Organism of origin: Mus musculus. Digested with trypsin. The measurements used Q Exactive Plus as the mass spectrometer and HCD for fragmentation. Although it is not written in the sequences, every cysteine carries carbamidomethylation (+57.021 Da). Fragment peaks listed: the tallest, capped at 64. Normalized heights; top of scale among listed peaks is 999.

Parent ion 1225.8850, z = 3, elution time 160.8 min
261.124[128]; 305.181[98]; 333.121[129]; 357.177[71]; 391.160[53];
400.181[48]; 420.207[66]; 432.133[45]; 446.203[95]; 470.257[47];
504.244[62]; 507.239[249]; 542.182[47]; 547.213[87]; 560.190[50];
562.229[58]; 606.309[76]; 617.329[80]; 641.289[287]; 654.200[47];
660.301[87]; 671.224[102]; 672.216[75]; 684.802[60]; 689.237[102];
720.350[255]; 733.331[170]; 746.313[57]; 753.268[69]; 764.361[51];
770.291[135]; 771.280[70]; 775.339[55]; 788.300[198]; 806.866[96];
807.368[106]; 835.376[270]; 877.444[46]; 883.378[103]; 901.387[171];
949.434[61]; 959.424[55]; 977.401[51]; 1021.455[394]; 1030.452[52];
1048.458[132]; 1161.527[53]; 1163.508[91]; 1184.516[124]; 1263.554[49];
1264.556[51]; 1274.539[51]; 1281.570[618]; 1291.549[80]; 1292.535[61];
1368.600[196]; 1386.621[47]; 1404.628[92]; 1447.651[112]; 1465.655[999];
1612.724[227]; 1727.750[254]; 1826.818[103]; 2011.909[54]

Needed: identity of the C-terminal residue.
K, that is, lysine.

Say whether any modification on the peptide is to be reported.
Yes, list oxidation on M15.

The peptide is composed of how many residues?
Peptide length = 33 residues.

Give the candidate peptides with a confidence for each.
GSGDDQEVLFDQILM[+15.9949]GQVDFPSPYWDNVSDSAK
Estimated probability: 0.99

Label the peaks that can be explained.
261.124 (int. LM[+15.9949]) | 305.181 (y3) | 333.121 (int. M[+15.9949]GQ) | 357.177 (int. QEV) | 391.160 (int. FDQ) | 400.181 (int. GQVD) | 420.207 (y4) | 432.133 (b5) | 446.203 (int. LM[+15.9949]GQ) | 470.257 (int. QEVL) | 504.244 (int. LFDQ) | 507.239 (y5) | 542.182 (b6-H2O) | 560.190 (b6) | 562.229 (int. PYWD) | 606.309 (y6) | 641.289 (y11++) | 671.224 (b7-H2O) | 684.802 (y12++) | 689.237 (b7) | 720.350 (y7) | 733.331 (y13++) | 746.313 (int. PSPYWD) | 770.291 (b8-H2O) | 771.280 (b8-NH3) | 775.339 (int. PYWDNV) | 788.300 (b8) | 806.866 (y14++) | 807.368 (y14++ 13C) | 835.376 (y8) | 883.378 (b9-H2O) | 901.387 (b9) | 1021.455 (y9) | 1030.452 (b10-H2O) | 1048.458 (b10) | 1184.516 (y10) | 1263.554 (y11-H2O) | 1264.556 (y11-NH3) | 1281.570 (y11) | 1291.549 (b12) | 1368.600 (y12) | 1386.621 (b13-H2O) | 1404.628 (b13) | 1447.651 (y13-H2O) | 1465.655 (y13) | 1612.724 (y14) | 1727.750 (y15) | 1826.818 (y16) | 2011.909 (y18)

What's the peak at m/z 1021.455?
The identity of the m/z 1021.455 peak is y9: the last 9 residues (WDNVSDSAK), charge 1+.

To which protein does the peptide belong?
Serine/threonine-protein kinase DCLK1 (Dclk1, Q9JLM8), residues 605 to 637.

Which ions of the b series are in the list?
b5, b6, b7, b8, b9, b10, b12 and b13.

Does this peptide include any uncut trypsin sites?
No, none.